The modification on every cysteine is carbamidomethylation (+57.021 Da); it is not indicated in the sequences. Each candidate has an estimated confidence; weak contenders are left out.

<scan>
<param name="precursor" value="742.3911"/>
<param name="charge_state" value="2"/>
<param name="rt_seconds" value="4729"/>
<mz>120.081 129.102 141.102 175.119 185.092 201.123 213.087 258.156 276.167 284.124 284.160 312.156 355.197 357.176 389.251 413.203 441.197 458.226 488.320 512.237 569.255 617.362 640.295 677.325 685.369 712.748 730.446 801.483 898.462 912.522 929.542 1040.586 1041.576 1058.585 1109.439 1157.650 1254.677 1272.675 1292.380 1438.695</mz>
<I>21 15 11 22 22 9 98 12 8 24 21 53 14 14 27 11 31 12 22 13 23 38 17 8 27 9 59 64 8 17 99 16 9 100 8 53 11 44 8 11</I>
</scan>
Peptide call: [Carbamyl]-APDVEQAIEVLTR
Match probability: 0.99
Runners-up: none close
Molecular formula: C63H106N18O23
Explained intensity: 79%
Neutral mass: 1482.768 Da
Ion assignments:
1058.59 → y9
929.54 → y8
213.09 → int. PD
801.48 → y7
730.45 → y6
1157.65 → y10
312.16 → int. PDV
1272.68 → y11
617.36 → y5
441.20 → int. PDVE
389.25 → y3
685.37 → y12^2+
569.26 → int. PDVEQ
488.32 → y4
185.09 → int. PD-CO
175.12 → y1
912.52 → y8-NH3
640.30 → int. PDVEQA
357.18 → int. VEQ
258.16 → y2-H2O
1254.68 → y11-H2O
276.17 → y2

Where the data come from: Biological source: Homo sapiens. Conditions of this sample: clinical group: histologically normal; time: adult; material: monocytes; extract: basic reversed-phase peptide fractionation; method: basic reversed-phase fractionation, LTQ Orbitrap Elite; fraction: 12. Protease for the digest: trypsin. Peptides were fragmented with HCD.